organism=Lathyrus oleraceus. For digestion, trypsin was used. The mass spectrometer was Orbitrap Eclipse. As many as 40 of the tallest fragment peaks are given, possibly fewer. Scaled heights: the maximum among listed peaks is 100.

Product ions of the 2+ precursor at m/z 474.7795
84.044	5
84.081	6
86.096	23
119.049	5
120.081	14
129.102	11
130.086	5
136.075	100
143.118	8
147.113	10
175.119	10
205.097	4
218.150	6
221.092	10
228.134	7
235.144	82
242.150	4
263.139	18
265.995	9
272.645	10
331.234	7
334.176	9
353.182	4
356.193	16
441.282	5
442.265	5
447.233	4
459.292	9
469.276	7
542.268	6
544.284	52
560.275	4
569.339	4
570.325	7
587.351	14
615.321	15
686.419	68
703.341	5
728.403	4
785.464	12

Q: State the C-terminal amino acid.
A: Lysine, written K.

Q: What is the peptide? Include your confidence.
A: YVVQQLAK (confidence 0.99)

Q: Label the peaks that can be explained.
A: imm Y = 136.08, a2 = 235.14, y6 = 686.42, imm L/I = 86.10, b2 = 263.14, VQQ internal = 356.19, y5 = 587.35, y1-H2O = 129.10, y1 = 147.11, y4 = 459.29, y5-NH3 = 570.33, VQ internal = 228.13, VQQL internal = 469.28, y3 = 331.23, imm K-NH3 = 84.08, y2 = 218.15, y1-NH3 = 130.09, imm Q-NH3 = 84.04, y4-NH3 = 442.27, y4-H2O = 441.28, QL internal = 242.15

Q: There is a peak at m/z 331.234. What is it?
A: It is y3 at m/z 331.234: the last 3 residues (LAK), charge 1+.

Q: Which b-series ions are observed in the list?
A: b2.

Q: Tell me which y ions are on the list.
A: y1, y2, y3, y4, y5 and y6.

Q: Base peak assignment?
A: mz=136.075; ion=imm Y; description=the immonium ion of tyrosine